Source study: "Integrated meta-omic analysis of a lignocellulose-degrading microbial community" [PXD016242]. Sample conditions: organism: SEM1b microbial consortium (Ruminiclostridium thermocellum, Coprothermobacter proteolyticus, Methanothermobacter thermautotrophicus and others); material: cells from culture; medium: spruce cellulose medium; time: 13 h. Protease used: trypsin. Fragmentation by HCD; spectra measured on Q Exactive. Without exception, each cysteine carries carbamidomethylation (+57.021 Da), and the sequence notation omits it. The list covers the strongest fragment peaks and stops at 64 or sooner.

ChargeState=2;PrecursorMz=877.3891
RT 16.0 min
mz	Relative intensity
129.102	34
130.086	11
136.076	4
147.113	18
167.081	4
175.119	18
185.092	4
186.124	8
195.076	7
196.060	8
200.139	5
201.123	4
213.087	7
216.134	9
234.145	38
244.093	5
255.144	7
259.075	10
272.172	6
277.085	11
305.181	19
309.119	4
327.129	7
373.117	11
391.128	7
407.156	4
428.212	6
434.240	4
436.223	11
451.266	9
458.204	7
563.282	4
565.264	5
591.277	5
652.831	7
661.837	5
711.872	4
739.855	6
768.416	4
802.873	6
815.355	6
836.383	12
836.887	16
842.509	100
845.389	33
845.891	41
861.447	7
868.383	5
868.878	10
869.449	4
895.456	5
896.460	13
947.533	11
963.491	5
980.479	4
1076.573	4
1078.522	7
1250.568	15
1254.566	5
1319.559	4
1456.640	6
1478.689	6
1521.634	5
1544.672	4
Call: EM[Oxidation]NIGDDRLEEMASK 0.99
Modified residues: oxidation on M2 | Chemical formula: C69H116N20O29S2 | Calculated monoisotopic mass: 1752.7659 Da | Error: -1.3 ppm | Matched intensity: 48% | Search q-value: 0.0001 | Species: Acetivibrio thermocellus | Stretches of unproven order: E1-M2, G5-D6, R8-E10
Ions assigned: y1-H2O (129.102), y1-NH3 (130.086), y1 (147.113), b2-CH4SO (213.087), y2-H2O (216.134), y2 (234.145), b2-H2O (259.075), b2 (277.085), y3 (305.181), b3-CH4SO (327.129), b3-H2O (373.117), b3 (391.128), y4 (436.223), y5 (565.264), precursor-CH4SO++ (845.389), precursor-CH4SO++ M+1 (845.891), precursor-H2O++ (868.383), precursor-NH3++ (868.878), y8 (963.491), y9 (1078.522), y11 (1250.568), b11-CH4SO (1254.566), b13-CH4SO (1456.640)